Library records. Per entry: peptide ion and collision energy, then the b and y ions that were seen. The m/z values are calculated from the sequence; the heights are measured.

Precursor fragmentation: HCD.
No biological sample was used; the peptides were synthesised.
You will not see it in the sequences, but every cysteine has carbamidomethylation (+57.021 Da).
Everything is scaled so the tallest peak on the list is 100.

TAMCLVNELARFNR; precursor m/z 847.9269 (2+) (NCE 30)
(173.092, 23) [b(2)] (175.119, 100) [y(1)] (304.133, 14) [b(3)] (436.230, 31) [y(3)] (464.163, 35) [b(4)]
(559.807, 18) [y(9)²⁺] (577.247, 38) [b(5)] (676.316, 14) [b(6)] (696.364, 15) [y(11)²⁺] (761.885, 39) [y(12)²⁺]
(776.453, 22) [y(6)] (1019.538, 18) [y(8)] (1520.735, 19) [b(13)]

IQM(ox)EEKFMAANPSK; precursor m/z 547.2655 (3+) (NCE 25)
(147.113, 7) [y(1)] (234.145, 2) [y(2)] (242.150, 31) [b(2)] (294.161, 2) [y(6)²⁺] (331.198, 11) [y(3)]
(359.681, 1) [y(7)²⁺] (388.186, 2) [b(6)²⁺] (389.185, 4) [b(3)] (433.215, 4) [y(8)²⁺] (445.241, 5) [y(4)]
(461.721, 6) [b(7)²⁺] (516.278, 13) [y(5)] (518.228, 3) [b(4)] (527.241, 6) [b(8)²⁺] (561.784, 5) [y(10)²⁺]
(562.759, 3) [b(9)²⁺] (587.315, 33) [y(6)] (598.278, 2) [b(10)²⁺] (626.306, 10) [y(11)²⁺] (647.271, 4) [b(5)]
(655.299, 2) [b(11)²⁺] (699.823, 100) [y(12)²⁺] (718.355, 16) [y(7)] (763.853, 40) [y(13)²⁺] (775.365, 4) [b(6)]
(865.424, 7) [y(8)] (922.434, 6) [b(7)]

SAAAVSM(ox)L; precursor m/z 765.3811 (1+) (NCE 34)
(159.076, 11) [b(2)] (230.114, 69) [b(3)] (279.137, 30) [y(2)] (301.151, 100) [b(4)] (366.169, 51) [y(3)]
(400.219, 19) [b(5)] (465.238, 6) [y(4)] (487.251, 9) [b(6)] (536.275, 3) [y(5)] (634.286, 2) [b(7)]

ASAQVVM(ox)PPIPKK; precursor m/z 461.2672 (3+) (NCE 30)
(147.113, 9) [y(1)] (159.076, 25) [b(2)] (230.114, 1) [b(3)] (275.208, 2) [y(2)] (340.229, 11) [y(6)²⁺]
(358.172, 6) [b(4)] (372.261, 39) [y(3)] (413.746, 14) [y(7)²⁺] (457.241, 7) [b(5)] (463.281, 7) [y(8)²⁺]
(485.345, 2) [y(4)] (512.815, 10) [y(9)²⁺] (556.309, 6) [b(6)] (576.844, 3) [y(10)²⁺] (582.397, 11) [y(5)]
(612.363, 4) [y(11)²⁺] (679.450, 100) [y(6)] (703.344, 1) [b(7)] (826.486, 18) [y(7)] (925.554, 15) [y(8)]
(1024.622, 10) [y(9)]

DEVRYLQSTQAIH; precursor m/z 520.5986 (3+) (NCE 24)
(156.077, 45) [y(1)] (245.077, 62) [b(2)] (250.627, 4) [b(4)²⁺] (269.161, 11) [y(2)] (285.156, 10) [y(5)²⁺]
(328.672, 9) [y(6)²⁺] (332.158, 10) [b(5)²⁺] (340.198, 15) [y(3)] (344.145, 5) [b(3)] (388.701, 18) [b(6)²⁺]
(392.701, 5) [y(7)²⁺] (452.730, 31) [b(7)²⁺] (468.257, 29) [y(4)] (496.246, 11) [b(8)²⁺] (500.246, 13) [b(4)]
(546.770, 2) [b(9)²⁺] (569.304, 35) [y(5)] (608.825, 25) [y(10)²⁺] (646.318, 2) [b(11)²⁺] (656.336, 100) [y(6)]
(658.359, 79) [y(11)²⁺] (663.310, 37) [b(5)] (776.394, 59) [b(6)] (784.395, 15) [y(7)] (904.452, 22) [b(7)]
(991.484, 4) [b(8)]

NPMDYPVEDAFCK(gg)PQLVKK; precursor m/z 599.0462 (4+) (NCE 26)
(147.113, 6) [y(1)] (212.103, 1) [b(2)] (275.208, 10) [y(2)] (356.739, 3) [y(6)²⁺] (374.276, 2) [y(3)]
(421.241, 2) [y(9)³⁺] (444.920, 4) [y(10)³⁺] (458.170, 10) [b(4)] (477.808, 2) [y(7)²⁺] (487.360, 3) [y(4)]
(557.824, 17) [y(8)²⁺] (591.650, 7) [y(14)³⁺] (621.234, 89) [b(5)] (631.358, 35) [y(9)²⁺] (666.876, 25) [y(10)²⁺]
(712.472, 17) [y(6)] (724.390, 52) [y(11)²⁺] (760.378, 4) [y(18)³⁺] (788.911, 100) [y(12)²⁺] (817.355, 15) [b(7)]
(838.445, 17) [y(13)²⁺] (886.972, 3) [y(14)²⁺] (954.609, 2) [y(7)] (1061.424, 3) [b(9)] (1114.640, 3) [y(8)]

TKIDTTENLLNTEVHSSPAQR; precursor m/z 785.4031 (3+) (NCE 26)
(175.119, 9) [y(1)] (230.150, 62) [b(2)] (343.234, 25) [b(3)] (391.699, 21) [y(7)²⁺] (441.233, 10) [y(8)²⁺]
(458.261, 19) [b(4)] (471.267, 16) [y(4)] (556.278, 4) [y(10)²⁺] (558.299, 15) [y(5)] (559.309, 9) [b(5)]
(613.300, 11) [y(11)²⁺] (622.330, 3) [b(11)²⁺] (645.331, 36) [y(6)] (660.356, 2) [b(6)] (669.842, 13) [y(12)²⁺]
(672.854, 5) [b(12)²⁺] (726.384, 10) [y(13)²⁺] (737.375, 2) [b(13)²⁺] (782.390, 44) [y(7)] (783.405, 33) [y(14)²⁺]
(789.399, 4) [b(7)] (847.926, 12) [y(15)²⁺] (855.439, 14) [b(15)²⁺] (881.459, 16) [y(8)] (898.450, 24) [y(16)²⁺]
(898.955, 29) [b(16)²⁺] (903.442, 4) [b(8)] (942.471, 3) [b(17)²⁺] (948.974, 34) [y(17)²⁺] (1006.488, 73) [y(18)²⁺]
(1010.501, 9) [y(9)] (1016.526, 9) [b(9)] (1063.030, 100) [y(19)²⁺] (1111.549, 11) [y(10)] (1129.610, 7) [b(10)]
(1225.592, 13) [y(11)] (1243.653, 2) [b(11)] (1338.676, 8) [y(12)] (1473.743, 7) [b(13)] (1572.812, 5) [b(14)]

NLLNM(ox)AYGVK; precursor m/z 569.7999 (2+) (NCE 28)
(147.113, 14) [y(1)] (228.134, 74) [b(2)] (246.181, 3) [y(2)] (303.203, 18) [y(3)] (341.218, 34) [b(3)]
(399.694, 5) [y(7)²⁺] (455.261, 2) [b(4)] (456.236, 13) [y(8)²⁺] (466.266, 13) [y(4)] (512.778, 6) [y(9)²⁺]
(537.303, 14) [y(5)] (602.297, 2) [b(5)] (673.334, 1) [b(6)] (684.339, 16) [y(6)] (798.381, 89) [y(7)]
(911.466, 100) [y(8)] (1024.550, 1) [y(9)]

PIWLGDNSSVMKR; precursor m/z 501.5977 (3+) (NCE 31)
(175.119, 38) [y(1)] (211.144, 58) [b(2)] (267.165, 5) [y(4)²⁺] (303.214, 11) [y(2)] (310.681, 8) [y(5)²⁺]
(354.197, 8) [y(6)²⁺] (397.223, 28) [b(3)] (411.219, 25) [y(7)²⁺] (434.254, 35) [y(3)] (468.732, 9) [y(8)²⁺]
(497.243, 67) [y(9)²⁺] (510.307, 14) [b(4)] (533.323, 38) [y(4)] (553.785, 71) [y(10)²⁺] (620.355, 41) [y(5)]
(646.824, 100) [y(11)²⁺] (682.356, 11) [b(6)] (703.366, 21) [y(12)²⁺] (707.387, 24) [y(6)] (821.430, 20) [y(7)]
(936.457, 9) [y(8)] (993.478, 67) [y(9)] (1106.562, 22) [y(10)]

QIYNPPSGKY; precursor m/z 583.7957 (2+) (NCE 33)
(182.081, 11) [y(1)] (242.150, 10) [b(2)] (310.176, 5) [y(2)] (324.671, 7) [y(6)²⁺] (367.198, 3) [y(3)]
(405.213, 4) [b(3)] (454.230, 3) [y(4)] (493.259, 5) [b(9)²⁺] (519.256, 2) [b(4)] (551.282, 18) [y(5)]
(648.335, 100) [y(6)] (762.378, 9) [y(7)] (925.441, 16) [y(8)] (1038.526, 1) [y(9)]

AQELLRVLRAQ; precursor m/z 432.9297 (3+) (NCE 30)
(147.076, 1) [y(1)] (200.103, 9) [b(2)] (218.114, 2) [y(2)] (329.146, 1) [b(3)] (371.738, 5) [y(6)²⁺]
(428.280, 8) [y(7)²⁺] (484.822, 20) [y(8)²⁺] (487.299, 3) [y(4)] (540.338, 5) [b(9)²⁺] (549.343, 100) [y(9)²⁺]
(586.367, 3) [y(5)] (613.372, 24) [y(10)²⁺]

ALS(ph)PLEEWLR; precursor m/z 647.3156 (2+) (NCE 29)
(175.119, 10) [y(1)] (185.128, 18) [b(2)] (288.203, 8) [y(2)] (352.127, 37) [b(3)] (471.756, 52) [y(7)²⁺]
(474.282, 18) [y(3)] (555.255, 2) [y(8)²⁺] (603.325, 32) [y(4)] (732.367, 94) [y(5)] (845.452, 33) [y(6)]
(942.504, 100) [y(7)] (1109.503, 15) [y(8)]

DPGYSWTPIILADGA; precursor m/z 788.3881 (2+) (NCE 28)
(147.076, 32) [y(2)] (213.087, 7) [b(2)] (262.103, 41) [y(3)] (270.108, 11) [b(3)] (333.140, 29) [y(4)]
(433.172, 15) [b(4)] (446.225, 35) [y(5)] (520.204, 14) [b(5)] (559.309, 11) [y(6)] (706.283, 20) [b(6)]
(769.445, 14) [y(8)] (807.331, 79) [b(7)] (904.384, 6) [b(8)] (1017.468, 98) [b(9)] (1130.552, 100) [b(10)]
(1243.636, 22) [b(11)] (1314.673, 7) [b(12)]